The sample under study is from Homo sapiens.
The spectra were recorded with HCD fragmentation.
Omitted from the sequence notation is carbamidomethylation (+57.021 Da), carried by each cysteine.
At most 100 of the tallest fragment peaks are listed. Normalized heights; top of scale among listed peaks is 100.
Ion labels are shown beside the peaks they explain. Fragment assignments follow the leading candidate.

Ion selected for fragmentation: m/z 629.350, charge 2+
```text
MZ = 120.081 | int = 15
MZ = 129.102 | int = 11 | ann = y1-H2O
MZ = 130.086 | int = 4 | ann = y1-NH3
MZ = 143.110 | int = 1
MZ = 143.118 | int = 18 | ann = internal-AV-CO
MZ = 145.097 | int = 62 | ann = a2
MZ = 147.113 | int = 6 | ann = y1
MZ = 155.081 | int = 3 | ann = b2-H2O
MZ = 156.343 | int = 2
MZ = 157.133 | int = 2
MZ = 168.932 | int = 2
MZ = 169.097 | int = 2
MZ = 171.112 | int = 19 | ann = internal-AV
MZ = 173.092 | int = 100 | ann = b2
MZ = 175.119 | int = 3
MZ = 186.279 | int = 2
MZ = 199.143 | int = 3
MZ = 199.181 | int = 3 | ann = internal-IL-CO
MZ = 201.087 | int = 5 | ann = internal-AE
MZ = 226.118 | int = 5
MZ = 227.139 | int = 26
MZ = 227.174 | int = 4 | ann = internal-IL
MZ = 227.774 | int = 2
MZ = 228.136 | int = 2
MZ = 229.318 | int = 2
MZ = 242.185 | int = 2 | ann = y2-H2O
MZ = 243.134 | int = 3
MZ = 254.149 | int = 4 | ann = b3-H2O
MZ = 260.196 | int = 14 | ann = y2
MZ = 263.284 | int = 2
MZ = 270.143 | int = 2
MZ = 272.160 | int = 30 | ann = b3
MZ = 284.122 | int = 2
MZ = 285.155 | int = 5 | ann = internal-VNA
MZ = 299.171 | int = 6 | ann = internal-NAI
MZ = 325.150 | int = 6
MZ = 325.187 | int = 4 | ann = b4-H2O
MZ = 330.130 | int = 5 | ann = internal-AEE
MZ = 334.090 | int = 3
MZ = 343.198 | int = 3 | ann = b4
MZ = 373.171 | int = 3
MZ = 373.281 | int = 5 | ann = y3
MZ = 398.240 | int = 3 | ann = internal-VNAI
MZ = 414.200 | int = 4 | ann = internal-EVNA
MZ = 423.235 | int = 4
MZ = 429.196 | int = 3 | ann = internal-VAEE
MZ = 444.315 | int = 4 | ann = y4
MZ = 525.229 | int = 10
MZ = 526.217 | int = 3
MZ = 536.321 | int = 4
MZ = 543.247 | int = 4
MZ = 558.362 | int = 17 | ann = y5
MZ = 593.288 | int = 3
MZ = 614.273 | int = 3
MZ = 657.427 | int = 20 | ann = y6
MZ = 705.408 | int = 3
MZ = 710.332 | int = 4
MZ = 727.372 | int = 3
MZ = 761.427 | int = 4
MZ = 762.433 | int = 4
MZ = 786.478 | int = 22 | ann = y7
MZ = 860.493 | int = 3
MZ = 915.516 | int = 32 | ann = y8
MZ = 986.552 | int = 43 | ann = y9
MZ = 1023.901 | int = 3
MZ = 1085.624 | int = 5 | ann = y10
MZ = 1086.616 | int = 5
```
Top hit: TAVAEEVNAILK
Match confidence: 90%
Modified residues: none
Backbone bonds with an ion: 10 of 11
Order not shown by the fragments: T1-A2